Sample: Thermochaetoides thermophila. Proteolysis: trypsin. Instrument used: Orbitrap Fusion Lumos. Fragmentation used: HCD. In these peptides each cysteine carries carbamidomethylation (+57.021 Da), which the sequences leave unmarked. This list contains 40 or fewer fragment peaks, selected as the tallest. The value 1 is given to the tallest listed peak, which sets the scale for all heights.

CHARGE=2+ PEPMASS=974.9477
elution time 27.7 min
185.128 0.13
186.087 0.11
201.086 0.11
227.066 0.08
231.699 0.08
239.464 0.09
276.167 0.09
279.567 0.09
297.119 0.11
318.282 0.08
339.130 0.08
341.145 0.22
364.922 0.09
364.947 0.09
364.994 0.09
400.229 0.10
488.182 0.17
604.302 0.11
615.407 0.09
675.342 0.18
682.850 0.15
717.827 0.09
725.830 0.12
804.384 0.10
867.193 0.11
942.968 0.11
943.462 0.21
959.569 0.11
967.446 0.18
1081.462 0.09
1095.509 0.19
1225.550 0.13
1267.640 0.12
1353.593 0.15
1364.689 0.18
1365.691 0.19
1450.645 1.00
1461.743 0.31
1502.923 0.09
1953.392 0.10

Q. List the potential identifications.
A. IAEGQPEEQYEAAQETR
P(correct): 99%

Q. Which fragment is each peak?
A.
y2 +TR	276.167
y5 +AQE	604.302
y6 +A	675.342
y7 +E	804.384
y8 +Y	967.446
y9 +Q	1095.509
y11 +EE	1353.593
y12 +P	1450.645
y12^2	725.830
b2 +IA	185.128

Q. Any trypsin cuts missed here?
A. It has none.

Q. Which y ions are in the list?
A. y2, y5, y6, y7, y8, y9, y11 and y12.

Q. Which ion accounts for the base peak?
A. mz=1450.645; ion=y12; description=the last 12 residues (PEEQYEAAQETR), charge 1+

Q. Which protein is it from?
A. Uncharacterized protein (CTHT_0028730, G0S7T3, Chaetomium thermophilum), residues 16 to 32.